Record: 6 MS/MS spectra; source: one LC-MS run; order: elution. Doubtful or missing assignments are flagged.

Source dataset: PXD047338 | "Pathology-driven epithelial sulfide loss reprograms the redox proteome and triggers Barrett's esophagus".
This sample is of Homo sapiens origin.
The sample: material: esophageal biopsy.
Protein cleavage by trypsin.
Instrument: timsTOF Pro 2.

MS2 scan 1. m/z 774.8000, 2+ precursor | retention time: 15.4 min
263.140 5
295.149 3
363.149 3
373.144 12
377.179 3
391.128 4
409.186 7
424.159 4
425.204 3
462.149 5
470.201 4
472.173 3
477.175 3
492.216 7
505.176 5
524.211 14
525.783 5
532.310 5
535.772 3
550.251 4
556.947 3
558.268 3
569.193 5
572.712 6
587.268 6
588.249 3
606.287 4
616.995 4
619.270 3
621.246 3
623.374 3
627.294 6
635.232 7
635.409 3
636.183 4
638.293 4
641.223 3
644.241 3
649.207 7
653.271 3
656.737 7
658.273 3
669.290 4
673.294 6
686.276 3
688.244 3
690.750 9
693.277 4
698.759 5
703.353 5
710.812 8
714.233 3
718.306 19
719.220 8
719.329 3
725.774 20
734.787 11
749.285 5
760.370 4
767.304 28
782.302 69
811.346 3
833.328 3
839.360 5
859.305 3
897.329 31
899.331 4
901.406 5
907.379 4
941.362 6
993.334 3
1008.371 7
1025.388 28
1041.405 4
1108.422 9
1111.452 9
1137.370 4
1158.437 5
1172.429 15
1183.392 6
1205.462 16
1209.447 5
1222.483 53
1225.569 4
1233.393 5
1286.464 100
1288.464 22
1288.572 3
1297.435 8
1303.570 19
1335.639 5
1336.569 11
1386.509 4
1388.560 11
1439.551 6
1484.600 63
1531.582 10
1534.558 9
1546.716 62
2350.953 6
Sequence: YVNM[+15.9949]QDPEM[+31.9898]DMK
Assignment confidence: 60%
Lower-ranked matches: YVNM[+15.9949]QDPEMDM[+31.9898]K (prob. 30%)
Neutral mass: 1547.585 Da
Assignments, assuming the first:
263.140 b2
377.179 b3
391.128 internal-M[+15.9949]QD
524.211 b4
635.232 y10-17^2
693.277 y11^2
749.285 b6-18
767.304 b6
782.302 y6
897.329 y7
1008.371 y8-17
1025.388 y8
1108.422 y9-64
1172.429 y9
1286.464 y10

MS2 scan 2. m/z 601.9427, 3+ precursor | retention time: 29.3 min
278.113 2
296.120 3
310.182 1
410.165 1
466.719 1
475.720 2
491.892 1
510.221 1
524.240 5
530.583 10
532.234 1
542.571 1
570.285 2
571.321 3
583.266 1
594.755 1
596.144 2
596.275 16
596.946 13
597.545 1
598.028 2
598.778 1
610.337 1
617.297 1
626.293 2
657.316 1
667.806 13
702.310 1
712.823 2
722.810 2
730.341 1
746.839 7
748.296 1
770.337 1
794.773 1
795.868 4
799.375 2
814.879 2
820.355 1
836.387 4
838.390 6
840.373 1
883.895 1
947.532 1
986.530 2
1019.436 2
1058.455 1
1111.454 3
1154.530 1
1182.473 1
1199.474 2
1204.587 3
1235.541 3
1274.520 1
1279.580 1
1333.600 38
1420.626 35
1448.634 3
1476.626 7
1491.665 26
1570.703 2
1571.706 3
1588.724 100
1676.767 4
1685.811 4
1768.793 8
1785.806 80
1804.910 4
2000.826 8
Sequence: QSPASP[+15.9949]ERDYSPYYK
Assignment confidence: 55%
Neutral mass: 1802.806 Da
Assignments:
296.120 b3-17
310.182 y2
570.285 y4
596.275 prec-17^3
657.316 y5
702.310 y11-17^2
820.355 b14-18^2
838.390 y14^2
1333.600 y10
1420.626 y11
1476.626 b13-18
1491.665 y12
1570.703 y13-18
1571.706 y13-17
1588.724 y13

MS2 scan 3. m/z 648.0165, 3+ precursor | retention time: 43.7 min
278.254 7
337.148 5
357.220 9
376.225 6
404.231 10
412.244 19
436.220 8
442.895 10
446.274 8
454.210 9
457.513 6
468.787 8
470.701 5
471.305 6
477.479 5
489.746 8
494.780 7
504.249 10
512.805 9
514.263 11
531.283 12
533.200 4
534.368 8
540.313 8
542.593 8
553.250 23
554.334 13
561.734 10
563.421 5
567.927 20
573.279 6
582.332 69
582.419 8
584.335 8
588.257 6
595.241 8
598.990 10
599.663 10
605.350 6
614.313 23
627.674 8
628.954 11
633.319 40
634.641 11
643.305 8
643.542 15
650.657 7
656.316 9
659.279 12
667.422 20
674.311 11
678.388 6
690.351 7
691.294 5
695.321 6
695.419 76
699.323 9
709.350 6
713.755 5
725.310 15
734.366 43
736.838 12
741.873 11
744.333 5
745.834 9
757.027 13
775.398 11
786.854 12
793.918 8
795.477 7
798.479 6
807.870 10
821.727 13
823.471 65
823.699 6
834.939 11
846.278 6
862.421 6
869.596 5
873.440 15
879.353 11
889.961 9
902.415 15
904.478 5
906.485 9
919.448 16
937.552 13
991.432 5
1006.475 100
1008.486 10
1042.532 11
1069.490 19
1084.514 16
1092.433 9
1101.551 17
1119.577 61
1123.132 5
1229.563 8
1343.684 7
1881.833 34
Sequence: RISPQIQLSGQTEQTQK
Assignment confidence: 99%
Molecular formula: C81H140N26O29
Error: -0.1 ppm
Neutral mass: 1941.028 Da
Order not shown by the fragments: R1-S3, P4-Q5, E13-Q14, T15-K17
Assignments:
357.220 b3
376.225 y3
412.244 b7^2
468.787 b8^2
582.332 b5
633.319 y5
667.422 a6
678.388 b6-17
695.419 b6
734.366 y6
775.398 b14-17^2
795.477 a7
823.471 b7
862.421 y7
889.961 b16-17^2
902.415 y8-17
919.448 y8
1006.475 y9
1101.551 y10-18
1119.577 y10
1343.684 y12-17

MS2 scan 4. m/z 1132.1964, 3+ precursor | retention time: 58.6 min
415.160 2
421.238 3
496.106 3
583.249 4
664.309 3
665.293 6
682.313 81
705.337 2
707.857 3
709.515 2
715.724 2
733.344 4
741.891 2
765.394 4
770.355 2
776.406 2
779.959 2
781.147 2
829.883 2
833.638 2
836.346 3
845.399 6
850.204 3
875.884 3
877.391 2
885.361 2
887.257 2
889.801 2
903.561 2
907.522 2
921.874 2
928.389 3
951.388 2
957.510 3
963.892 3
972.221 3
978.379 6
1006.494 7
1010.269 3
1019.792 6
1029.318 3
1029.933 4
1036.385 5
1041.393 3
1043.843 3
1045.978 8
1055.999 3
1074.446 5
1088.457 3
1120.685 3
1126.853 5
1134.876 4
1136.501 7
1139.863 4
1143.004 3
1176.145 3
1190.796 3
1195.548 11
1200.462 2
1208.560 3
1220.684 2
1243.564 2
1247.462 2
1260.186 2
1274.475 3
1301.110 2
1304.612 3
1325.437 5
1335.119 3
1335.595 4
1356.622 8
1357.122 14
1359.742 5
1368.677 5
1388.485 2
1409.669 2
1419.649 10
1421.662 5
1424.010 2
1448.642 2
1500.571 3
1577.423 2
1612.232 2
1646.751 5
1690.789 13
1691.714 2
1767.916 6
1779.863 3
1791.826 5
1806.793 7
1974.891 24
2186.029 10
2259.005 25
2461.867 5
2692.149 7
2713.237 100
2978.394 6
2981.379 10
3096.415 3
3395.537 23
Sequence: GGQGDPAVPTQQPADPSTPEQQN[+0.9840]SPSGSEQFVR
Assignment confidence: 85%
Molecular formula: C141H216N42O56
Error: +9.7 ppm
Neutral mass: 3393.567 Da
Order not shown by the fragments: G1-D5, P6-A7, P9-Q12, P13-A14, P16-S17, P19-Q22, N23-S24, P25-G27, S28-R33
Assignments:
415.160 b5
583.249 b7
664.309 b8-18
665.293 b8-17
682.313 b8
765.394 y6
1006.494 y9
1045.978 y19^2
1208.560 y11
1304.612 b14
1357.122 y25^2
1419.649 b15
1690.789 y15
1791.826 y16
2259.005 y21
2713.237 y25

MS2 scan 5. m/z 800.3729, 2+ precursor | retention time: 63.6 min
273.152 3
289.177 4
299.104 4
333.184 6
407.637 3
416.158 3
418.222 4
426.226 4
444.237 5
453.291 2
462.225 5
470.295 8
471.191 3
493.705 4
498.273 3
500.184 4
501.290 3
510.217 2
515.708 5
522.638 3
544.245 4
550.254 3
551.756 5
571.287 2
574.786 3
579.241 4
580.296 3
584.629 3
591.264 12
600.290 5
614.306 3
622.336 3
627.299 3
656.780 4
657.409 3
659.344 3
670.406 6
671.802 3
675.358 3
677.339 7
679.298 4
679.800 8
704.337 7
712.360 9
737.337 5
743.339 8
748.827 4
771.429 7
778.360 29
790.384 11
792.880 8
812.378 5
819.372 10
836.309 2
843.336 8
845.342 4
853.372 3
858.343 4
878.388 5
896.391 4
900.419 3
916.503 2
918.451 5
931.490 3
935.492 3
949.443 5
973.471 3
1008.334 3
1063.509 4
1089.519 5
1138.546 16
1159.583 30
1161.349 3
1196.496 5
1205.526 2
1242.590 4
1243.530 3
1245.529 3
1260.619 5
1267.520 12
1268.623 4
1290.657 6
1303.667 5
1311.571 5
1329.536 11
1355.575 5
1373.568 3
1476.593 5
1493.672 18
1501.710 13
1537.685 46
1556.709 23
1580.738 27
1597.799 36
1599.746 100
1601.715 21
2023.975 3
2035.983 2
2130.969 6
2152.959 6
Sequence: ILGADTSVDLEETGR with an aluminium ion in place of three protons (+23.958 Da) (unlocalised)
Assignment confidence: 40%
Neutral mass: 1598.731 Da
Assignments:
333.184 y3
462.225 y4
591.264 y5
704.337 y6
819.372 y7
878.388 b9-18
896.391 b9
900.419 y8-18
918.451 y8
1089.519 y10-17
1245.529 y11
1355.575 y13-18
1373.568 y13

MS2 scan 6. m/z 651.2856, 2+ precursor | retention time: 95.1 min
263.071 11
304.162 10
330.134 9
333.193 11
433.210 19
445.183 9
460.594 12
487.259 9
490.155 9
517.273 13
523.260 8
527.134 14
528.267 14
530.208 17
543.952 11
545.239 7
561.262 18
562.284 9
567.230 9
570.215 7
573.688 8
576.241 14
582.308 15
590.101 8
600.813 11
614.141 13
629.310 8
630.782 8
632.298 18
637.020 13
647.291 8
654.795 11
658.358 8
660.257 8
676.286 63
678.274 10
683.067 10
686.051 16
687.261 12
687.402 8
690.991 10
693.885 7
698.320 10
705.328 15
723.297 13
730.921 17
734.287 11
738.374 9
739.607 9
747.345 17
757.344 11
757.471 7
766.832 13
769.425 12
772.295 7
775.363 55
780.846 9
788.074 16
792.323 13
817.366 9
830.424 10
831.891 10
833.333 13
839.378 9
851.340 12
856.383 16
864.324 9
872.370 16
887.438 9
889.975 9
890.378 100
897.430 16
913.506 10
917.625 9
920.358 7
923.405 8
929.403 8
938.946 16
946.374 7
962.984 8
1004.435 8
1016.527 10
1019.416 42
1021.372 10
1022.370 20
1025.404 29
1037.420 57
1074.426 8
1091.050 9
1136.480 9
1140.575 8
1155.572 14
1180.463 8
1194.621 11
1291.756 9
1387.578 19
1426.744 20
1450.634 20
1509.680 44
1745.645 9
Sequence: FGVEQDVDM[+15.9949]VF
Assignment confidence: 99%
Molecular formula: C58H84N12O20S
Error: -6.1 ppm
Neutral mass: 1300.557 Da
Order not shown by the fragments: F1-V3
Assignments:
304.162 b3
433.210 b4
561.262 b5
562.284 y5-64
676.286 b6
723.297 y6-18
757.344 b7-18
775.363 b7
851.340 y7-18
872.370 b8-18
890.378 b8
1019.416 b9-18
1037.420 b9
1136.480 b10